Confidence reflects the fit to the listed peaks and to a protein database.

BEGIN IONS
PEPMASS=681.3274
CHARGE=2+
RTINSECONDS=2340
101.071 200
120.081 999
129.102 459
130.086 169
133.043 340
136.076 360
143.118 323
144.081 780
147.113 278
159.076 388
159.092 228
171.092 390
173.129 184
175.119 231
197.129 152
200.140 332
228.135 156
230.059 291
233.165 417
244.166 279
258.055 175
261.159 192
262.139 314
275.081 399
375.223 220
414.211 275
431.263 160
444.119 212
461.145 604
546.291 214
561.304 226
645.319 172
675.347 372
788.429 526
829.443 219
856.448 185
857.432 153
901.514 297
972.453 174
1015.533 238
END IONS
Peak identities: 147.113 y1 +K, 262.139 y2 +D, 375.223 y3 +L, 561.304 y4 +W, 675.347 y5 +N, 788.429 y6 +I, 901.514 y7 +I, 275.081 b2 +C[Carbamidomethyl]N, 461.145 b3 +E[Carbamidomethyl], 129.102 y1-H2O, 130.086 y1-NH3, 258.055 b2-NH3, 444.119 b3-NH3, 133.043 a1, 414.211 internal INW, 159.092 imm W
Suggested sequence: C[Carbamidomethyl]NE[Carbamidomethyl]IINWLDK
Est. probability: 90%
Modifications: carbamidomethylation on C1 and carbamidomethylation on E3 | Molecular formula: C59H92N16O19S | Calculated mass: 1360.6445 Da | Precursor error: -3.1 ppm | Share of listed intensity explained: 41% | Bond coverage: 8 of 9 | Measured neutral mass: 1360.640 Da | Residues whose order the peaks leave open: C1-N2

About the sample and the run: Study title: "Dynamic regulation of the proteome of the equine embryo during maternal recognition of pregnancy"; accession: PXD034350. The sample was taken from Equus caballus. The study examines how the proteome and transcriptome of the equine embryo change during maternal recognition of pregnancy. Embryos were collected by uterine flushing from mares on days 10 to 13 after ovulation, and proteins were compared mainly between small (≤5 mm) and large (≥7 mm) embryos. Experimental condition: material: embryo (conceptus). Cleaved with trypsin. The peptide ions were fragmented by HCD; the mass spectrometer was Q Exactive HF.